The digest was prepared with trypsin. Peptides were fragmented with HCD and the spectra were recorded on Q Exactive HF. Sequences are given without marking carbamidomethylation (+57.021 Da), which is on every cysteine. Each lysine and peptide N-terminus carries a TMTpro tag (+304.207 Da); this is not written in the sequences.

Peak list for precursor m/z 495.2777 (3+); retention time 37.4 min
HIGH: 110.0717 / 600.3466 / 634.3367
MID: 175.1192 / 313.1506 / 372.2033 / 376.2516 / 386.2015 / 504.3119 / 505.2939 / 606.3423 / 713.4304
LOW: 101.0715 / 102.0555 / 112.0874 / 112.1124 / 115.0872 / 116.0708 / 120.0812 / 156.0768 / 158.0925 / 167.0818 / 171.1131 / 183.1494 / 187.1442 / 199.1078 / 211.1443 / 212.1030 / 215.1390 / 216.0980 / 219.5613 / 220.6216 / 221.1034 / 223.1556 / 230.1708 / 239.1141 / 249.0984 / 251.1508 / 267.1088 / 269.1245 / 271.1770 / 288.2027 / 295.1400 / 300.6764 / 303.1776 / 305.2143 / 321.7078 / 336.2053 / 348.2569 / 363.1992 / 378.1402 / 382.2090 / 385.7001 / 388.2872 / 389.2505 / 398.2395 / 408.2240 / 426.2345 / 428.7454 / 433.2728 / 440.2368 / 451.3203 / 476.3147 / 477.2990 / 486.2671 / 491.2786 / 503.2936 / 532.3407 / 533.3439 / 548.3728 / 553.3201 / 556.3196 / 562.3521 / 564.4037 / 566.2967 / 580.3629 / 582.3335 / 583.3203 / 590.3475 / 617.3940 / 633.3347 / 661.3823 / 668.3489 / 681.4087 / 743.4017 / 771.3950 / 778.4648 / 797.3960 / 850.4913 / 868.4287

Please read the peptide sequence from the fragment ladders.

A neutral mass of 1482.811 Da follows from the precursor at m/z 495.2777 with charge 3+.

y ladder, starting at 19.018 for water plus a proton, read from the C-terminus:
y1 175.1192: +156.1014 = R
y2 288.2027: +113.0835 = L/I
y3 389.2505: +101.0478 = T
y4 503.2936: +114.0431 = N
y5 600.3466: +97.0530 = P
y6 713.4304: +113.0838 = L/I
y7 850.4913: +137.0609 = H
Last y ion to MH+: 633.33 = residues left unassigned

b series from the N-terminal end, starting value H+ (1.007):
b1 376.2516: +375.2443 = A with the terminal +304.21
b2 505.2939: +129.0423 = E
b3 634.3367: +129.0428 = E
b4 771.3950: +137.0583 = H

The spectrum matches AEEHLPNTLR, whose calculated mass is 1482.812 Da. Note that the steps do not separate L from I.

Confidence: 99%
Ion assignments: 175.1192: y1 | 288.2027: y2 | 389.2505: y3 | 503.2936: y4 | 600.3466: y5 | 300.6764: y5++ | 713.4304: y6 | 850.4913: y7 | 376.2516: b1 | 505.2939: b2 | 634.3367: b3 | 771.3950: b4 | 386.2015: b4++ | 158.0925: y1-NH3 | 271.1770: y2-NH3 | 486.2671: y4-NH3 | 582.3335: y5-H2O | 583.3203: y5-NH3 | 348.2569: a1 | 477.2990: a2 | 606.3423: a3 | 743.4017: a4 | 183.1494: int(LP-CO) | 187.1442: int(TL-CO) | 211.1443: int(LP) | 212.1030: int(PN) | 215.1390: int(TL) | 216.0980: int(NT) | 223.1556: int(HL-CO) | 239.1141: int(EH-CO) | 249.0984: int(EH-H2O) | 251.1508: int(HL) | 267.1088: int(EH) | 295.1400: int(PNT-H2O) | 313.1506: int(PNT) | 426.2345: int(LPNT) | 102.0555: Imm-E | 110.0717: Imm-H | 112.0874: Imm-R-NH3 | 305.2143: cleaved tag